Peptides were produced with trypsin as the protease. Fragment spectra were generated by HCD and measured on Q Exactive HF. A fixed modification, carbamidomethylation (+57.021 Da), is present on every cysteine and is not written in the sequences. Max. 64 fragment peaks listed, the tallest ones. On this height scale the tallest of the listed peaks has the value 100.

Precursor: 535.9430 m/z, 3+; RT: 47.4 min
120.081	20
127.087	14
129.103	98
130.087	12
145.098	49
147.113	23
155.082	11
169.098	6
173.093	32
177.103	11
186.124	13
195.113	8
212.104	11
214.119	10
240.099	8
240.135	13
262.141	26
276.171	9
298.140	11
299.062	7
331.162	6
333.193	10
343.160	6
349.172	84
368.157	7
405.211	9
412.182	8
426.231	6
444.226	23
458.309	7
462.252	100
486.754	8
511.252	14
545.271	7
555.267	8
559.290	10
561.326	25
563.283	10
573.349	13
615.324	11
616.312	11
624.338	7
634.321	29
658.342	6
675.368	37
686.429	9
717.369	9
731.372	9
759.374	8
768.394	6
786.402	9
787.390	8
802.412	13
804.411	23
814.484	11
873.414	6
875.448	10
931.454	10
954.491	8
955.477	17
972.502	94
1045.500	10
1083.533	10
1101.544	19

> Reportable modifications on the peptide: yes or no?
No.

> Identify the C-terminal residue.
Lysine, i.e. K.

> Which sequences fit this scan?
{"ATGFKEPAENVISDK": 0.99}

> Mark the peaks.
m/z 120.081: F immonium
m/z 129.103: y1-H2O
m/z 130.087: y1-NH3
m/z 145.098: a2
m/z 147.113: y1
m/z 155.082: b2-H2O
m/z 169.098: int. PA
m/z 173.093: b2
m/z 186.124: int. NV-CO
m/z 212.104: b3-H2O
m/z 214.119: int. NV
m/z 262.141: y2
m/z 276.171: int. FK
m/z 298.140: int. EPA
m/z 331.162: y3-H2O
m/z 333.193: int. GFK
m/z 343.160: int. ENV
m/z 349.172: y3
m/z 405.211: int. FKE
m/z 412.182: int. PAEN
m/z 462.252: y4
m/z 486.754: y9++
m/z 511.252: int. PAENV
m/z 561.326: y5
m/z 615.324: y11++
m/z 616.312: b6-H2O
m/z 624.338: int. PAENVI
m/z 634.321: b6
m/z 658.342: y6-NH3
m/z 675.368: y6
m/z 717.369: y13++
m/z 731.372: b7
m/z 759.374: y14-NH3++
m/z 786.402: y7-H2O
m/z 787.390: y7-NH3
m/z 802.412: b8
m/z 804.411: y7
m/z 875.448: y8
m/z 931.454: b9
m/z 954.491: y9-H2O
m/z 955.477: y9-NH3
m/z 972.502: y9
m/z 1045.500: b10
m/z 1083.533: y10-H2O
m/z 1101.544: y10

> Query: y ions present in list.
y1, y2, y3, y4, y5, y6, y7, y8, y9, y10, y11 and y13.

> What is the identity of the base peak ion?
Ion y4 is the peak at m/z 462.252: the last 4 residues (ISDK), charge 1+.

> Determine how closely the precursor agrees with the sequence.
Using the theoretical m/z of 535.9421, one obtains an error of +1.6 ppm.